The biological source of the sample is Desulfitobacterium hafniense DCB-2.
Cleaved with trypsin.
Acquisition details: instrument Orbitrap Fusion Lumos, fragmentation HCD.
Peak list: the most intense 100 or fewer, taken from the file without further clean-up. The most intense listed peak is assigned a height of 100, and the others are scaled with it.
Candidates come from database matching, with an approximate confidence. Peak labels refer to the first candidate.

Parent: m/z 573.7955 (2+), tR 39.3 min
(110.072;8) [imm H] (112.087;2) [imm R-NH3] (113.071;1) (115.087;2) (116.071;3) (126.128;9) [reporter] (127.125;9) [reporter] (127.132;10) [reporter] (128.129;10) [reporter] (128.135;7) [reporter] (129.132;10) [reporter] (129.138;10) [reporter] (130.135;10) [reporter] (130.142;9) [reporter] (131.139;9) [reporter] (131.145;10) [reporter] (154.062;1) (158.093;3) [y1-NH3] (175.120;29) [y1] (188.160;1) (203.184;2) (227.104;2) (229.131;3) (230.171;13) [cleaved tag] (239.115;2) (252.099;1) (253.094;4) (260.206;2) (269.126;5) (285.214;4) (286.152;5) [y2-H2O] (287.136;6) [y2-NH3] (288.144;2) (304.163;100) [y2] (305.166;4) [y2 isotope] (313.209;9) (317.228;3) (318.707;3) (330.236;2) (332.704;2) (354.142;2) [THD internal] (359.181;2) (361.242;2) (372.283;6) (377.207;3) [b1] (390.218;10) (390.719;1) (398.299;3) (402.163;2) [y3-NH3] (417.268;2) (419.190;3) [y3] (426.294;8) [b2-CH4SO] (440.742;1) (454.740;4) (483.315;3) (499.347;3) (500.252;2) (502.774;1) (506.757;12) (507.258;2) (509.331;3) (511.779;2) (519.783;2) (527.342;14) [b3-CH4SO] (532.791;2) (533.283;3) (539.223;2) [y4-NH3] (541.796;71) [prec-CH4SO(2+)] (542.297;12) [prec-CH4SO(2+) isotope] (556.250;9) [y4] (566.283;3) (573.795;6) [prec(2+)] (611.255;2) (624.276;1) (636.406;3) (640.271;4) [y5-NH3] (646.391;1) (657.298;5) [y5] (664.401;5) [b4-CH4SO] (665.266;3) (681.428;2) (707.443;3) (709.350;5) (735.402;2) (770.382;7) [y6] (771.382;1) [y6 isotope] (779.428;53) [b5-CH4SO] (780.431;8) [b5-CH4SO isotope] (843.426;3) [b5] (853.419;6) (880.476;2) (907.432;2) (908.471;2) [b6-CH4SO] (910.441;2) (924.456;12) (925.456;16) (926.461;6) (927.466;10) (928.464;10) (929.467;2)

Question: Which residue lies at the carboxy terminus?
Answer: Arginine [R].

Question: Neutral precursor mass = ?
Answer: 1145.576 Da, calculated as (m/z − 1.00728) × 2.

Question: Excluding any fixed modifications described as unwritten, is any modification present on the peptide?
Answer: Yes. Modification entry: a TMT 6/10/11-plex tag on the N-terminus and oxidation on M1.

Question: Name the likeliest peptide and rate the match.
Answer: (tmt)-M(ox)LTHDER, 99%

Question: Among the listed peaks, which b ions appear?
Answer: b1 and b5.

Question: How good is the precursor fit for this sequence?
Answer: By calculation the m/z is 573.7924, which means an error of +5.4 ppm.

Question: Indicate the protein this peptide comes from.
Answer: Transcriptional regulator, AsnC family (Dhaf_2404, B8FTJ8), residues 1 to 7.

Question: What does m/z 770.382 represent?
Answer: m/z 770.382 is identified as y6, representing the last 6 residues (LTHDER), charge 1+.